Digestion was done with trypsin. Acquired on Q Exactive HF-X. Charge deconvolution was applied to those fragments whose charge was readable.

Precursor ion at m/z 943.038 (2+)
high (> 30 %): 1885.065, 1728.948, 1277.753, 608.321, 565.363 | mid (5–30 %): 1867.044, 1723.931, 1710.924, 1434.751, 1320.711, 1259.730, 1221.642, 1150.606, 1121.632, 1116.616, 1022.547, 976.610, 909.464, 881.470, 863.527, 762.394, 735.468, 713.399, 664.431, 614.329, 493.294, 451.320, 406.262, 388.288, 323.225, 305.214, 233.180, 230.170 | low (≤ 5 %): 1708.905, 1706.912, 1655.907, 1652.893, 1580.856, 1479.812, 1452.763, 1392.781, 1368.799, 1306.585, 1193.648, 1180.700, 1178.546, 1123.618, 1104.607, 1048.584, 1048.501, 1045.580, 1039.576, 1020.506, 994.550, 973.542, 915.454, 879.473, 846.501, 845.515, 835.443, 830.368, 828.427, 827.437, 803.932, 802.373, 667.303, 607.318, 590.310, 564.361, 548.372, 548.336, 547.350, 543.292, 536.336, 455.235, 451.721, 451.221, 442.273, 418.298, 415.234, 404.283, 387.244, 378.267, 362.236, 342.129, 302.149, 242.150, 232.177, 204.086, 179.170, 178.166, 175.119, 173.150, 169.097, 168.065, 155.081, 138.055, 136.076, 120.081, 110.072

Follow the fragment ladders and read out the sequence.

The precursor at m/z 943.038 with charge 2+ has a neutral mass of 1884.061 Da.

y ions in order from the C-terminus, measured from water plus a proton (19.018):
y1 451.320: +432.302 = K(+304.21)
y2 565.363: +114.043 = N
y3 664.431: +99.068 = V
y4 735.468: +71.037 = A
y5 863.527: +128.059 = Q
y6 976.610: +113.083 = L/I
y8 1180.700: +204.090 = a gap (could be F + G, in either order)
y9 1277.753: +97.053 = P
y10 1392.781: +115.028 = D
y11 1479.812: +87.031 = S
From the last y ion to the intact peptide (MH+): 405.26 = T with the terminal +304.21

b series, N-terminal residue first, counted from a proton (1.007):
b1 406.262: +405.255 = T with the terminal +304.21
b2 493.294: +87.032 = S
b3 608.321: +115.027 = D
b5 762.394: +154.073 = a gap (could be G + P, in either order)
b6 909.464: +147.070 = F
b7 1022.547: +113.083 = L/I
b8 1150.606: +128.059 = Q
b9 1221.642: +71.036 = A
b10 1320.711: +99.069 = V
b11 1434.751: +114.040 = N
Subtracting water and the last b ion from MH+: 432.31 = K(+304.21)

Joining the ladders at b 762.394 and y 1180.700: 57.02 = G

The matched peptide reads (tmtpro)-TSDPGFLQAVNK(tmtpro) and has a calculated mass of 1884.060 Da. The masses do not tell L from I, so that choice is not read from the ladders.

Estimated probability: 99%
Fragment matches:
  451.320 y1
  565.363 y2
  664.431 y3
  735.468 y4
  863.527 y5
  976.610 y6
  1180.700 y8
  1277.753 y9
  1392.781 y10
  1479.812 y11
  406.262 b1
  493.294 b2
  608.321 b3
  762.394 b5
  909.464 b6
  1022.547 b7
  1150.606 b8
  1221.642 b9
  1320.711 b10
  1434.751 b11
  547.350 y2-H2O
  548.336 y2-NH3
  846.501 y5-NH3
  590.310 b3-H2O
  378.267 a1
  881.470 a6
  994.550 a7
  1193.648 a9
  1885.065 precursor
  155.081 int. PG
  242.150 int. LQ
  302.149 int. PGF
  415.234 int. PGFL
  543.292 int. PGFLQ
  614.329 int. PGFLQA
  120.081 imm. F
  305.214 whole tag